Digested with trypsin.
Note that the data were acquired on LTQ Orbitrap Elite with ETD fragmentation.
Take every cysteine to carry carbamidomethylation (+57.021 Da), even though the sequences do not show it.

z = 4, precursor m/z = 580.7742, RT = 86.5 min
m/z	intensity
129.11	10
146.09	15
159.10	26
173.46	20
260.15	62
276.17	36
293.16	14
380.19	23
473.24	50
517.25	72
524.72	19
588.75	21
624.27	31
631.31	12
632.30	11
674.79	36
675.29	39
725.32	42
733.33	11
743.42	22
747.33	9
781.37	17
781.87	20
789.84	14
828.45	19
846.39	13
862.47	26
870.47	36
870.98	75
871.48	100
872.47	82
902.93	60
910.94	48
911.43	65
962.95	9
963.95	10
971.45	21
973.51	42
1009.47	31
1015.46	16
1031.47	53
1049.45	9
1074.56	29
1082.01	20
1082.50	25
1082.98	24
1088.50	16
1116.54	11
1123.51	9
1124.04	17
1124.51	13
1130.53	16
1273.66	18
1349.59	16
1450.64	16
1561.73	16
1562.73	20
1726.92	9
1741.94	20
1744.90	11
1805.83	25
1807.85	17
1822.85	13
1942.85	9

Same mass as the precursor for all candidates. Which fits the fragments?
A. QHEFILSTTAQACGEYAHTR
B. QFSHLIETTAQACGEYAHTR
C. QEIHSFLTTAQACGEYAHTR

QFSHLIETTAQACGEYAHTR, labeled B. Number of matched c and z ions: 19 for A, 27 for B and 22 for C.

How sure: confident
Interpreted peaks: 276.17: y2, 159.10: z1, 260.15: z2, 631.31: z5, 524.72: z9^2, 588.75: z10^2, 624.27: z11^2, 674.79: z12^2, 725.32: z13^2, 789.84: z14^2, 846.39: z15^2, 902.93: z16^2, 971.45: z17^2, 1088.50: z19^2, 146.09: c1, 293.16: c2, 380.19: c3, 517.25: c4, 743.42: c6, 872.47: c7, 973.51: c8, 1074.56: c9, 1273.66: c11, 1561.73: c14, 781.37: c14^2, 962.95: c17^2, 1031.47: c18^2, 1082.01: c19^2, 1049.45: z9+1, 1349.59: z12+1, 1450.64: z13+1, 675.29: z12^2 iso1, 781.87: c14^2 iso1, 1562.73: c14 iso1